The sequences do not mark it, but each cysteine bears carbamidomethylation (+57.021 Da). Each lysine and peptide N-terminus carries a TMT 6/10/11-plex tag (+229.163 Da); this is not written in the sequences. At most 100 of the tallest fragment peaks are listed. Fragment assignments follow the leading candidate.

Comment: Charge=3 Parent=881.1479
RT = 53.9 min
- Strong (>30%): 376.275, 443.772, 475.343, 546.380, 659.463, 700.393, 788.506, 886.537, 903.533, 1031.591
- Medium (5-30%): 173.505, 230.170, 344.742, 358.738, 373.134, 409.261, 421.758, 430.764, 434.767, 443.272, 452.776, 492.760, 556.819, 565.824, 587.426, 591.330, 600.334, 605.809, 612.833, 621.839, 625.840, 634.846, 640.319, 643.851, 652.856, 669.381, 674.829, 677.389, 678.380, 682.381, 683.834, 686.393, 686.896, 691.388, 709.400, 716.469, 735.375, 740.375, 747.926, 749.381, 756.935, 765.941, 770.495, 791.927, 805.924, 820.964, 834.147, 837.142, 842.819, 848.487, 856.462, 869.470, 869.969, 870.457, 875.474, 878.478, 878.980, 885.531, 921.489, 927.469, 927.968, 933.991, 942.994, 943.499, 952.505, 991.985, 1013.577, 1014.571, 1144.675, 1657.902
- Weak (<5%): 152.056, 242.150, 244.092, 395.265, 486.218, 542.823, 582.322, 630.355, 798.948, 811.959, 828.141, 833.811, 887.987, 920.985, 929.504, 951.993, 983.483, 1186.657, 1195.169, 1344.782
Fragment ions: 376.275 -> y1 +K, 475.343 -> y2 +V, 546.380 -> y3 +A, 659.463 -> y4 +I, 788.506 -> y5 +E, 903.533 -> y6 +D, 1031.591 -> y7 +Q, 1144.675 -> y8 +I, 1344.782 -> y10 +SL, 1657.902 -> y13 +PES, 587.426 -> b1 +K, 716.469 -> b2 +E, 358.738 -> b2++, 409.261 -> b3++ +T, 492.760 -> b4++ +S[Phospho], 605.809 -> b6++ +PE, 749.381 -> b9++ +SSL, 805.924 -> b10++ +I, 927.469 -> b12++ +QD, 991.985 -> b13++ +E, 770.495 -> y5-H2O, 1013.577 -> y7-H2O, 1014.571 -> y7-NH3, 886.537 -> b4-H3PO4, 443.772 -> b4-H3PO4++, 556.819 -> b6-H3PO4++, 600.334 -> b7-H3PO4++, 640.319 -> b7-H2O++, 643.851 -> b8-H3PO4++, 683.834 -> b8-H2O++, 700.393 -> b9-H3PO4++, 740.375 -> b9-H2O++, 756.935 -> b10-H3PO4++, 820.964 -> b11-H3PO4++, 878.478 -> b12-H3PO4++, 942.994 -> b13-H3PO4++, 983.483 -> b13-NH3++, 848.487 -> precursor-H3PO4+++, 875.474 -> precursor-NH3+++, 242.150 -> int. IQ, 244.092 -> int. QD, 373.134 -> int. QDE, 486.218 -> int. IQDE, 230.170 -> tag ion, 878.980 -> b12-H3PO4++ iso1, 927.968 -> b12++ iso1, 943.499 -> b13-H3PO4++ iso1
Proposed sequence: KETS[Phospho]PESSLIQDEIAVK (99%)
Modified residues: phosphorylation on S4 | Elemental formula: C104[13C]12H197N23[15N]3O40P | Monoisotopic mass: 2640.4232 Da | Mass error: -0.5 ppm | Intensity explained: 70% | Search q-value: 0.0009 | Taxon: Homo sapiens | Measured neutral mass: 2640.422 Da

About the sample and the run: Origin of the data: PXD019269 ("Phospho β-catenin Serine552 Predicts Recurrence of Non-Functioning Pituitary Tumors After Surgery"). The sample is from Homo sapiens. enzyme=trypsin. The instrument was LTQ Orbitrap, and the fragmentation method was HCD.